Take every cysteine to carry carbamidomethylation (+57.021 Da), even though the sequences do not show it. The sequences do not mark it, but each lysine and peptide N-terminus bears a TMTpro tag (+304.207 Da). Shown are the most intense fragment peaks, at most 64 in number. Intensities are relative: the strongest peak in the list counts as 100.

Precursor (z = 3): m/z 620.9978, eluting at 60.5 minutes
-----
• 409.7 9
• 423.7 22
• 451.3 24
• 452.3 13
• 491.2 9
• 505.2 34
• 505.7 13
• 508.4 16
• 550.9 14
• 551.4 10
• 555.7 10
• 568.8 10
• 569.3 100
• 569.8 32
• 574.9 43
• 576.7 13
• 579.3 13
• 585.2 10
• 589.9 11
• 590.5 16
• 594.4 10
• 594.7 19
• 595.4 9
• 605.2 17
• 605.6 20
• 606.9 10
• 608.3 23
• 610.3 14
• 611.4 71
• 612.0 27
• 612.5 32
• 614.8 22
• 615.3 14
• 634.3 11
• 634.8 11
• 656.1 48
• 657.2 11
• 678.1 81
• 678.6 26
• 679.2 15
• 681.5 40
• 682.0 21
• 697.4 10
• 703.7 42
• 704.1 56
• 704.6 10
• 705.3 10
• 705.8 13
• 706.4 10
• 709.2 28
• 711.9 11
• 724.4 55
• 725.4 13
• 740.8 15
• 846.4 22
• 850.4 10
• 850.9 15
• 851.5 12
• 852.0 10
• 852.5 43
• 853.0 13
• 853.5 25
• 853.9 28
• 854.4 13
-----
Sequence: FPCHYQICK
Confidence in the match: 99%
Elemental formula: C72[13C]14H131N17[15N]4O20S2
Monoisotopic mass: 1859.9672 Da
Matched intensity: 29%
Cleavages seen: 5 of 8
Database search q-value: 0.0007
Precursor neutral mass: 1859.972 Da
Interpreted peaks:
| m/z | ion |
|---|---|
| 569.3 | b(6)^2 |
| 611.4 | y(2) |
| 724.4 | y(3) |
| 852.5 | y(4) |
| 505.2 | b(5)^2 |
| 451.3 | y(1) |
| 423.7 | b(4)^2 |
| 846.4 | b(4) |
| 508.4 | y(5)^2 |
| 725.4 | y(3) M+1 |
| 705.8 | b(8)^2 or y(8)^2 |

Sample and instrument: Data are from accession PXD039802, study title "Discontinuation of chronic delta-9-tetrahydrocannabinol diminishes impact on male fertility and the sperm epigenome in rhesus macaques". This one is from Macaca mulatta. Sample details: run type: fraction series; material: seminal fluid; mixed conditions: pre-THC, moderate THC, heavy THC and post-discontinuation samples plus pooled reference. The peptides come from proteins digested with trypsin. Mass spectrometer: Orbitrap Fusion. Fragments were measured at unit resolution, so match them within 0.5 m/z.